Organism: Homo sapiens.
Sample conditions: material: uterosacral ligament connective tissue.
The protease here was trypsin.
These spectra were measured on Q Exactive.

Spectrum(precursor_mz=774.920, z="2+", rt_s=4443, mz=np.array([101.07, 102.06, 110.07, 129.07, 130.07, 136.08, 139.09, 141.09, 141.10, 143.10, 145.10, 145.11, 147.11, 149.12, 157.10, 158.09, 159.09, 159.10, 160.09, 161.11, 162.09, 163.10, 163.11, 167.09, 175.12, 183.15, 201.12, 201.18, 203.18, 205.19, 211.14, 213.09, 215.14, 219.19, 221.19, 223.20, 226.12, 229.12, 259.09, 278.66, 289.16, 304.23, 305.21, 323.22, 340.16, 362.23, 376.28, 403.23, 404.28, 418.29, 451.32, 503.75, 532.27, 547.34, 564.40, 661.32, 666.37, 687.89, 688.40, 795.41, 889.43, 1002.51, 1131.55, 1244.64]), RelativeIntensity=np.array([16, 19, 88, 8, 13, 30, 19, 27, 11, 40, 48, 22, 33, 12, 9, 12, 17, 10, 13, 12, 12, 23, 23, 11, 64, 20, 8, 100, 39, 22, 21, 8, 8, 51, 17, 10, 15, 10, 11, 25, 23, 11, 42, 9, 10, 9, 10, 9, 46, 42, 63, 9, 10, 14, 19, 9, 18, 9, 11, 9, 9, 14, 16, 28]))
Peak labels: y1 +R at 175.12 | y3 +LD at 403.23 | y4 +E at 532.27 | y5 +E at 661.32 | y7 +VE at 889.43 | y8 +L at 1002.51 | y9 +Q[Deamidated] at 1131.55 | b1 +[iTRAQ8plex]-I at 418.29 | b2 +Q[Deamidated] at 547.34 | y1-NH3 at 158.09 | imm E at 102.06
Rank 1: [iTRAQ8plex]-IQ[Deamidated]LVEEELDR
How sure: fairly confident, 90%
Modified residues: an iTRAQ 8-plex tag on the N-terminus and deamidation on Q2
Calculated mass: 1547.8350 Da
Share of listed intensity explained: 16%
Backbone bonds with an ion: 7 of 9